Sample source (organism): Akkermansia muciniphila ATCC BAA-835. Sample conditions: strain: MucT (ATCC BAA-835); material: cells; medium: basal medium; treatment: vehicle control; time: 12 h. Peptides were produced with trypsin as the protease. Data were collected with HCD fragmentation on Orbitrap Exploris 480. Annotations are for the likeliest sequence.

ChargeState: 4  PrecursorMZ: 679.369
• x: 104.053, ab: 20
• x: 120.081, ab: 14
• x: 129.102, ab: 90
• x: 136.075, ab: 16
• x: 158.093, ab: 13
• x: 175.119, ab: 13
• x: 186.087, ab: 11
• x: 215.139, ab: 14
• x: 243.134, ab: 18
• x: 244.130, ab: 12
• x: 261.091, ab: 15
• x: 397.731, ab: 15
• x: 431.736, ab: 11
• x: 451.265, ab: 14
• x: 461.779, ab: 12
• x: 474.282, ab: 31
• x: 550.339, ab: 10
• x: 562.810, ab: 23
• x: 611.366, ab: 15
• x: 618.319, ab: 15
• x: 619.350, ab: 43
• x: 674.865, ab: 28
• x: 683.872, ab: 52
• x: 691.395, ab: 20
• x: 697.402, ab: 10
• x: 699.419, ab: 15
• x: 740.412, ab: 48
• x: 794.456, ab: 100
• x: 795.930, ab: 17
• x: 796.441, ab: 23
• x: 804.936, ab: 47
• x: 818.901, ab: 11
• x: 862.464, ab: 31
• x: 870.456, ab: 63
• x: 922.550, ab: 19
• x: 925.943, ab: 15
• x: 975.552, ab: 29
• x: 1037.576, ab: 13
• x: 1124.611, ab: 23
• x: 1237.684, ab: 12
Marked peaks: 104.053 is immonium M | 120.081 is immonium F | 136.075 is immonium Y | 158.093 is y1-NH3 | 175.119 is y1 | 215.139 is internal-EL-CO | 243.134 is internal-EL | 244.130 is internal-DK | 261.091 is internal-ME | 397.731 is y6^2 | 431.736 is b7^2 | 451.265 is y3 | 461.779 is y7^2 | 550.339 is y4 | 562.810 is y9^2 | 618.319 is b10^2 | 619.350 is y10^2 | 674.865 is b11^2 | 683.872 is y11^2 | 697.402 is y5 | 740.412 is y12^2 | 794.456 is y6 | 795.930 is b13^2 | 804.936 is y13^2 | 862.464 is b7 | 870.456 is y14^2 | 922.550 is y7 | 975.552 is b8 | 1037.576 is y8 | 1124.611 is y9 | 1237.684 is y10
Proposed sequence: KLYKEEAIMELELSDKPFVLYR
How sure: 99%
Molecular formula: C126H200N28O36S; Monoisotopic mass: 2713.4401 Da; Cleavages seen: 14 of 21; Protein match: Ribosome hibernation promoting factor (Amuc_0999, B2UQU2); Order taken from the database: K1-A7, L20-Y21